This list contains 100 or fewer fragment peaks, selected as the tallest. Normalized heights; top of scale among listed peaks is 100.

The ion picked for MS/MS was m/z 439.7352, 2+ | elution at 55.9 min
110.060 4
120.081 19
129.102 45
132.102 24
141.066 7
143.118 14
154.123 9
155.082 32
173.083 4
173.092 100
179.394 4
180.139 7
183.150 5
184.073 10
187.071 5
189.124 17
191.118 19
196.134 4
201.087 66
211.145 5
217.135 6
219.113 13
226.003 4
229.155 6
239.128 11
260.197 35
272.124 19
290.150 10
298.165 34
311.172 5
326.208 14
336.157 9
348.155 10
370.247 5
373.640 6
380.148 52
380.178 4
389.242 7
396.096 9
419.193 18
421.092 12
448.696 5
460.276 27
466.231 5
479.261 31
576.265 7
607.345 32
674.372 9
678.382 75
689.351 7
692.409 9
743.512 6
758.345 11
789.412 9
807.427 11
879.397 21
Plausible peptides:
  AEAFAEKL - very strong
Mods: none
Formula: C40H63N9O13
Theoretical neutral mass: 877.4545 Da
Precursor mass error: +1.5 ppm
Backbone bonds with an ion: 7 of 7
Organism: Homo sapiens
Residues the ladder does not order: none
Fragment assignments:
y1 132.10
y2 260.20
y3 389.24
y4 460.28
y5 607.35
y6 678.38
y7 807.43
b2 201.09
b3 272.12
b4 419.19
y7-H2O 789.41
a2 173.09
internal AF-CO 191.12
internal AF 219.11
internal AFA 290.15
internal EAF 348.16
Imm-F 120.08

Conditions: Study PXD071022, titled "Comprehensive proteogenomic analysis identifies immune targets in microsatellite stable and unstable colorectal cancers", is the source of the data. Sample source (organism): Homo sapiens. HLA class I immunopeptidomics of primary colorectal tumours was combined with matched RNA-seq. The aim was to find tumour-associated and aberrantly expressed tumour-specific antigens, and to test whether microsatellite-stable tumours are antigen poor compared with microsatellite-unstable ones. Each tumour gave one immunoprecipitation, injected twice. A protease was not used on the sample before the peptides were measured. Instrument for these spectra: Orbitrap Ascend.